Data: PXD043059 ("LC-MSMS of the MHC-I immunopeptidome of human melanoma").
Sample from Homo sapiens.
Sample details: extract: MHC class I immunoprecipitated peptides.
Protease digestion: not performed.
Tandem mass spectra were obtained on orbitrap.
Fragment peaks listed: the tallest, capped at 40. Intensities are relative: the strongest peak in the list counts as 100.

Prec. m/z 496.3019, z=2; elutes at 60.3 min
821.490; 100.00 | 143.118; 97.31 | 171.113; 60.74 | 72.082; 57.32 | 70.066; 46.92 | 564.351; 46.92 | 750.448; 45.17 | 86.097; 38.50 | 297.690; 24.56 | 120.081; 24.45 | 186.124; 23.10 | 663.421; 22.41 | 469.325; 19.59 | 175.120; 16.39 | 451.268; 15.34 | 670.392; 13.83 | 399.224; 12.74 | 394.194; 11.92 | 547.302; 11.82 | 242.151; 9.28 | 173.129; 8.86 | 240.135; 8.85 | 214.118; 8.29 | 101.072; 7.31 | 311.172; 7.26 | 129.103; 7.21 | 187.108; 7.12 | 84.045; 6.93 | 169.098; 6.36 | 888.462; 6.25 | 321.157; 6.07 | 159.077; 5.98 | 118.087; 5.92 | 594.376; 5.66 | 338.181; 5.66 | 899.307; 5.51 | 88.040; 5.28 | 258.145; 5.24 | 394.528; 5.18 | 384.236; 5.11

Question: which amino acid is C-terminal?
Arginine, R.

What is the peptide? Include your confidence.
AVASVIIYR - 0.99

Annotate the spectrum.
72.082 → imm V
86.097 → imm L/I
143.118 → a2
159.077 → int. AS
169.098 → int. SV-H2O
171.113 → b2
175.120 → y1
187.108 → int. SV
240.135 → int. VAS-H2O
242.151 → b3
258.145 → int. VAS
311.172 → b4-H2O
321.157 → y2-NH3
338.181 → y2
451.268 → y3
564.351 → y4
663.421 → y5
750.448 → y6
821.490 → y7

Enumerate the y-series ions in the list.
y1, y2, y3, y4, y5, y6 and y7.

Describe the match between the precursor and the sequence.
Calc. m/z 496.3004, error +3.1 ppm.